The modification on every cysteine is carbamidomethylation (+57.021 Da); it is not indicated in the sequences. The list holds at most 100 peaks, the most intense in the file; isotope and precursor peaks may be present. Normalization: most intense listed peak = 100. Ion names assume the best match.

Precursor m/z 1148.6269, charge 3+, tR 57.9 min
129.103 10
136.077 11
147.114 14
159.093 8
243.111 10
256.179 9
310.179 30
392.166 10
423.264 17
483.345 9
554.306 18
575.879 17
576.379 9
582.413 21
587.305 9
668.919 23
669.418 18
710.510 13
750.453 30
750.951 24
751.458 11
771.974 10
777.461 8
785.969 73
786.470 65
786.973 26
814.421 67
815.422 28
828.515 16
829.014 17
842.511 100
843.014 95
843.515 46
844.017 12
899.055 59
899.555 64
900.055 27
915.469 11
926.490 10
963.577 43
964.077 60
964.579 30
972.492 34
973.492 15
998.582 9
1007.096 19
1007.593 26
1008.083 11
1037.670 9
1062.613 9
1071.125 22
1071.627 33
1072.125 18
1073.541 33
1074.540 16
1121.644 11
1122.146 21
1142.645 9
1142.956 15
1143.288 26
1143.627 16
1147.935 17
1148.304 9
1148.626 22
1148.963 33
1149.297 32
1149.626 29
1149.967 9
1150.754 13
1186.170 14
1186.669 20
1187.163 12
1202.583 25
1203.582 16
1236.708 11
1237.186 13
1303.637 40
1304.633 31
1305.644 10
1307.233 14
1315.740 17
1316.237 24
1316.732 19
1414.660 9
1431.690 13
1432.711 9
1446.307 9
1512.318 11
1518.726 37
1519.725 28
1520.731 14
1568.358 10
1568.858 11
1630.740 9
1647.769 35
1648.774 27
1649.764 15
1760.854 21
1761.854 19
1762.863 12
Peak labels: 147.114: y1; 310.179: y2; 423.264: y3; 554.306: y4; 814.421: y6; 915.469: y7; 972.492: y8; 1073.541: y9; 1202.583: y10; 1303.637: y11; 1431.690: y12; 1518.726: y13; 1647.769: y14; 1760.854: y15; 256.179: b2; 483.345: b4; 582.413: b5; 710.510: b6; 1037.670: b9; 1150.754: b10; 575.879: b10^2; 668.919: b11^2; 750.453: b12^2; 785.969: b13^2; 842.511: b14^2; 899.055: b15^2; 963.577: b16^2; 1007.096: b17^2; 1071.125: b18^2; 1121.644: b19^2; 1186.170: b20^2; 1315.740: b23^2; 129.103: y1-18; 1414.660: y12-17; 1630.740: y14-17; 777.461: b13-17^2; 998.582: b17-17^2; 1142.956: precursor-17^3; 1148.626: precursor^3; 392.166: int. PYM; 136.077: imm Y; 159.093: imm W; 576.379: b10^2 M+1; 669.418: b11^2 M+1; 750.951: b12^2 M+1; 751.458: b12^2 M+2; 786.470: b13^2 M+1; 786.973: b13^2 M+2; 815.422: y6 M+1; 843.014: b14^2 M+1; 843.515: b14^2 M+2; 844.017: b14^2 M+3; 899.555: b15^2 M+1; 900.055: b15^2 M+2; 964.077: b16^2 M+1; 964.579: b16^2 M+2; 973.492: y8 M+1; 1007.593: b17^2 M+1; 1071.627: b18^2 M+1; 1072.125: b18^2 M+2; 1074.540: y9 M+1; 1122.146: b19^2 M+1; 1143.288: precursor-17^3 M+1; 1143.627: precursor-17^3 M+2; 1148.963: precursor^3 M+1; 1149.297: precursor^3 M+2; 1149.626: precursor^3 M+3; 1186.669: b20^2 M+1; 1187.163: b20^2 M+2; 1203.582: y10 M+1; 1304.633: y11 M+1; 1305.644: y11 M+2; 1316.237: b23^2 M+1; 1316.732: b23^2 M+2; 1519.725: y13 M+1; 1520.731: y13 M+2; 1648.774: y14 M+1; 1649.764: y14 M+2; 1761.854: y15 M+1; 1762.863: y15 M+2
Candidate: VRKVVKAQQLWYAIIESQTETGTPYMLYK
Posterior probability: 99%
Competing matches: n/a
Protein: Ribonucleoside-diphosphate reductase large subunit (RRM1, P23921) | Residues: 380-408 | Protein's organism: Homo sapiens | Stretches of unproven order: V1-R2, K3-V4, A7-Q9, P24-Y25

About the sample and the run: The biological material was derived from Homo sapiens. Digest: trypsin. How were the ions fragmented? By HCD.